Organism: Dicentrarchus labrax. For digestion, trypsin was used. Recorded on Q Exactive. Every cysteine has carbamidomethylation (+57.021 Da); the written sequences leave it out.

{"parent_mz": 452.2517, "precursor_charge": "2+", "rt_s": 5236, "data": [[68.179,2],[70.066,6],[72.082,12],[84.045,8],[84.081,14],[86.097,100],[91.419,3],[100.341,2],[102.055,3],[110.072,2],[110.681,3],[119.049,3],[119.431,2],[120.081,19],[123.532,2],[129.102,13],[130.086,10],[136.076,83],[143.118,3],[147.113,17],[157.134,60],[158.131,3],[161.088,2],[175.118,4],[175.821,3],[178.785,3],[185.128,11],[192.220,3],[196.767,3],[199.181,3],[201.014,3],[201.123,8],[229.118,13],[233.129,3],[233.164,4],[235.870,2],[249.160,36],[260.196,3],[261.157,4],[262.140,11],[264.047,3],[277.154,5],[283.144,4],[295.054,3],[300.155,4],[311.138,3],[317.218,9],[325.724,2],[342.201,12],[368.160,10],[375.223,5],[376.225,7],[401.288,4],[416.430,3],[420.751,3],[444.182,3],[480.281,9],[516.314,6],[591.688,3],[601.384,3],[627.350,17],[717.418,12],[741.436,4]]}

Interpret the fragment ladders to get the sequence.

For precursor m/z 452.2517 and charge 2+: neutral mass 902.489 Da.

From a start of water plus a proton (19.018), the y ions read from the C-terminal end:
y1 147.113: +128.095 = K
y2 260.196: +113.083 = L/I
y3 317.218: +57.022 = G
y4 480.281: +163.063 = Y
y5 627.350: +147.069 = F
Taking the last y ion from MH+ leaves 276.15 = a gap (could be L/I + Y, in either order)

Sequence with mass gaps: (276.15 Da)FYGLK. Each L may be isoleucine.

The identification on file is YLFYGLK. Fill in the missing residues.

The gap of 276.15 is YL, calculated 276.147.
The peptide's calculated mass is 902.490 Da.

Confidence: secure, 98%
Explained peaks:
m/z 147.113: y_1
m/z 260.196: y_2
m/z 317.218: y_3
m/z 480.281: y_4
m/z 627.350: y_5
m/z 277.154: b_2
m/z 129.102: y_1-H2O
m/z 130.086: y_1-NH3
m/z 249.160: a_2
m/z 233.164: LF-CO internal
m/z 261.157: LF internal
m/z 283.144: FY-CO internal
m/z 311.138: FY internal
m/z 368.160: FYG internal
m/z 84.081: immonium K-NH3
m/z 86.097: immonium L/I
m/z 120.081: immonium F
m/z 136.076: immonium Y